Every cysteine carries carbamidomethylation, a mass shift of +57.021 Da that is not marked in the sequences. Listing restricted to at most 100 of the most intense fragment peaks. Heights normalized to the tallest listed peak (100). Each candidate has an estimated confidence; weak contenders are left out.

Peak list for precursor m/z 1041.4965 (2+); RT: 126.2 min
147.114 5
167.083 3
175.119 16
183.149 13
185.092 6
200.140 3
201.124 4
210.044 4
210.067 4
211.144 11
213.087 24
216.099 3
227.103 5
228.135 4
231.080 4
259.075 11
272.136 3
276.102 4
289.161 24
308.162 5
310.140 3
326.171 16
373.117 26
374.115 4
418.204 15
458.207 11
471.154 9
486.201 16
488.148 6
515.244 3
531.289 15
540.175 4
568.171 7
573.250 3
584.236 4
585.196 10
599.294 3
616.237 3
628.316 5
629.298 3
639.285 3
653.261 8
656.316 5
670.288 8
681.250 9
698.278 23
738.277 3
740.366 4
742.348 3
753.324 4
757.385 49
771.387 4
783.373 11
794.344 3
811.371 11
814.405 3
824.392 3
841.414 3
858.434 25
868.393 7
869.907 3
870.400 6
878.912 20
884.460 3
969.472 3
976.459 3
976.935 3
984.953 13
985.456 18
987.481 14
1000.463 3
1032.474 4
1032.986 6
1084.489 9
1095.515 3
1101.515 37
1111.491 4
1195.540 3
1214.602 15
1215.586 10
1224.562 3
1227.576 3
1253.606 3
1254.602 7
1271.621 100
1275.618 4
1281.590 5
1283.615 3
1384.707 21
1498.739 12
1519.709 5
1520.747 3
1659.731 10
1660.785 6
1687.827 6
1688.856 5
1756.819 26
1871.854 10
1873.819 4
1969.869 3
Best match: no confident match
Measured neutral mass: 2080.978 Da

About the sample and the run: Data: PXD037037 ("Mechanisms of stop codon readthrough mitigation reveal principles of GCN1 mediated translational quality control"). Species in the dataset: Caenorhabditis elegans and Homo sapiens. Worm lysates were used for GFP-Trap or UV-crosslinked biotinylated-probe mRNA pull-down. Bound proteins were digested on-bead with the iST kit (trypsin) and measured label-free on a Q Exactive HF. Proteins were proteolysed with trypsin. Which instrument and fragmentation? Q Exactive HF and HCD.